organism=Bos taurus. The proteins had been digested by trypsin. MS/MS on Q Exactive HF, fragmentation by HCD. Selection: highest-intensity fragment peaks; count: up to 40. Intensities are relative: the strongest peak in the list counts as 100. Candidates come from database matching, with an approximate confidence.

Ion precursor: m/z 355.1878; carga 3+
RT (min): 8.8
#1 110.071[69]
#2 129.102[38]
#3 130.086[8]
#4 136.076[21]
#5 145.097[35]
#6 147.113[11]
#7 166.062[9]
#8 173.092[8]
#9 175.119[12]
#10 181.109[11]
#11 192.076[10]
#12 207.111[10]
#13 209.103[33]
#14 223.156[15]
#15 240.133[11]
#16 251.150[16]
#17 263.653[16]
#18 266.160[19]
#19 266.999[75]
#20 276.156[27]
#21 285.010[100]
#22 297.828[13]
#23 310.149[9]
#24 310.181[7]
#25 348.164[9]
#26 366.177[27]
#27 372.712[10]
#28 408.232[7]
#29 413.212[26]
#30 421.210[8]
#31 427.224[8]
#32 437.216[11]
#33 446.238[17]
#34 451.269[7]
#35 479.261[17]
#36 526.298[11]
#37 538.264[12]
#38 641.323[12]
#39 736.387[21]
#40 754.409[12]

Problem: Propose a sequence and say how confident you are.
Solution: TAHIDIHKE
Conf.: 0.99

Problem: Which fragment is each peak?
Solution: immonium H = 110.071, a_2 = 145.097, b_2 = 173.092, y_3^2+ = 207.111, y_4^2+ = 263.653, y_2 = 276.156, y_7^3+ = 297.828, b_3 = 310.149, int. HID = 366.177, y_3 = 413.212, int. AHID = 437.216, y_7^2+ = 446.238, int. HIDI = 479.261, y_4 = 526.298, b_5 = 538.264, y_5 = 641.323, y_6 = 754.409